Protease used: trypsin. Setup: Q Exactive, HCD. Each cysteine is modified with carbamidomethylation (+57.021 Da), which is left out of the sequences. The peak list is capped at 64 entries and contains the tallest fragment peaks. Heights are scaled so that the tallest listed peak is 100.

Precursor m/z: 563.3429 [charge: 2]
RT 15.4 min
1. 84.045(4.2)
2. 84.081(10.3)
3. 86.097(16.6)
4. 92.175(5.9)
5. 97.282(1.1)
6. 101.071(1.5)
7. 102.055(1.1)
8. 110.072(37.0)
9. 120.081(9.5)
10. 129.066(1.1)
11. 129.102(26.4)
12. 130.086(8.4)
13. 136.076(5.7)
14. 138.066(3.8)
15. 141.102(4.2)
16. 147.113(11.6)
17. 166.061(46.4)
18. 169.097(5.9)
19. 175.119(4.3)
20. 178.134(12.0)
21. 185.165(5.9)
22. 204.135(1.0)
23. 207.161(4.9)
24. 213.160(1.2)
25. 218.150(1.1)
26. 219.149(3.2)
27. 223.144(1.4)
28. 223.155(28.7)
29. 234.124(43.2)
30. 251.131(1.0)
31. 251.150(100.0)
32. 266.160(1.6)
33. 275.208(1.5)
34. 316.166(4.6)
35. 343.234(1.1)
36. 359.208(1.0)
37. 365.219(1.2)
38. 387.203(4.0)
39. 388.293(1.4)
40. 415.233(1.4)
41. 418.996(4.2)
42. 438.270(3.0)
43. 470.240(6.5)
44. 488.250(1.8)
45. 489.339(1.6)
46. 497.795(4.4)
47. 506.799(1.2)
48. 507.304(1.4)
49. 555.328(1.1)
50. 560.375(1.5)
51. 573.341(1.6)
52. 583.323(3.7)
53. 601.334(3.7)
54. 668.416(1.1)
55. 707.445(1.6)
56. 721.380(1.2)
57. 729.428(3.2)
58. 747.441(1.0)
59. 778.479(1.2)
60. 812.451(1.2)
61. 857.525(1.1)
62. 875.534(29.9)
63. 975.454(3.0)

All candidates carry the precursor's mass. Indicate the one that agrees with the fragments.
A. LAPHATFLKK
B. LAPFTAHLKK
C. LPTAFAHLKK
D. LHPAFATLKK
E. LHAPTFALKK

D; LHPAFATLKK. b and y ions matched in the spectrum: 5 for A, 5 for B, 5 for C, 11 for D and 8 for E.

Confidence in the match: almost certain
Annotation: {"imm. K-NH3": 84.08, "imm. L/I": 86.10, "imm. H": 110.07, "imm. F": 120.08, "y1-H2O": 129.10, "y1-NH3": 130.09, "int PA-CO": 141.10, "y1": 147.11, "int PA": 169.10, "a2": 223.16, "b2": 251.15, "y2": 275.21, "int PAF": 316.17, "int TLK": 343.23, "int PAFA": 387.20, "y3": 388.29, "y8^2+": 438.27, "int PAFAT": 488.25, "y4": 489.34, "y9-H2O^2+": 497.80, "y9^2+": 506.80, "y9^2+ isotope": 507.30, "y5": 560.38, "int PAFATL": 601.33, "y6": 707.45, "y7": 778.48, "y8-H2O": 857.53, "y8": 875.53}